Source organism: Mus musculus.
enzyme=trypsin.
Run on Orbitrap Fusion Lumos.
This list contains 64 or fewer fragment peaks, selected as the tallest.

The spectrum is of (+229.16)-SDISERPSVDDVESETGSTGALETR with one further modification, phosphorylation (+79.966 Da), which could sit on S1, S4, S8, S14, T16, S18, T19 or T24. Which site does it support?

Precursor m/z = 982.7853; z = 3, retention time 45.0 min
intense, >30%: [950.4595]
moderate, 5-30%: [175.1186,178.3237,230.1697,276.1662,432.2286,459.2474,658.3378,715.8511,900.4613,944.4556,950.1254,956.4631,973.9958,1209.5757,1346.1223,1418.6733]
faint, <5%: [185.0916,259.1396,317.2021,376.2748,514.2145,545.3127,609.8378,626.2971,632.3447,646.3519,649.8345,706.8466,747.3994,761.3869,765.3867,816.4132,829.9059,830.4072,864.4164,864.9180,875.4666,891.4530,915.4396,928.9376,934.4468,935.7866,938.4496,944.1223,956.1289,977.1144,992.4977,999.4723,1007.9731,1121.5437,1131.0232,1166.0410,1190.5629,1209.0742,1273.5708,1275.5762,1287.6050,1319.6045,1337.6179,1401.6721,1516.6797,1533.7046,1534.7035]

(+229.16)-SDISERPSVDDVES(+79.97)ETGSTGALETR, with S14 as the site. With the modification on S14 there is a fit to y10 at 992.4977 and y11 at 1121.5437; with it on T16 there is not. The evidence from y9 at 891.4530, y10 at 992.4977 and y11 at 1121.5437 fits S14 and not S18. For y9 at 891.4530, y10 at 992.4977 and y11 at 1121.5437, S14 gives a match and placement on T19 gives none.

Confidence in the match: secure, 99%
Matched peaks:
y1	175.1186
int PS	185.0916
tag ion	230.1697
y2-NH3	259.1396
y2	276.1662
b1	317.2021
b2	432.2286
b6++	459.2474
int PSVDD	514.2145
b3	545.3127
b4	632.3447
y6	646.3519
b10++	658.3378
b11-H2O++	706.8466
b11++	715.8511
y7	747.3994
b5	761.3869
b12++	765.3867
y8-H2O	816.4132
b13++	829.9059
b13++ isotope	830.4072
b14-H3PO4++	864.4164
y9	891.4530
b6-NH3	900.4613
b15-H3PO4++	928.9376
p-H3PO4+++	950.1254
p-NH3+++	977.1144
y10	992.4977
b17-H3PO4++	1007.9731
y11	1121.5437
b21-H3PO4++	1166.0410
y12-H3PO4	1190.5629
y23-H3PO4++	1209.0742
y23-H3PO4++ isotope	1209.5757
y13-H3PO4	1319.6045
b24-H3PO4++	1337.6179
y14-H3PO4	1418.6733
y15-H3PO4	1533.7046
y15-H3PO4 isotope	1534.7035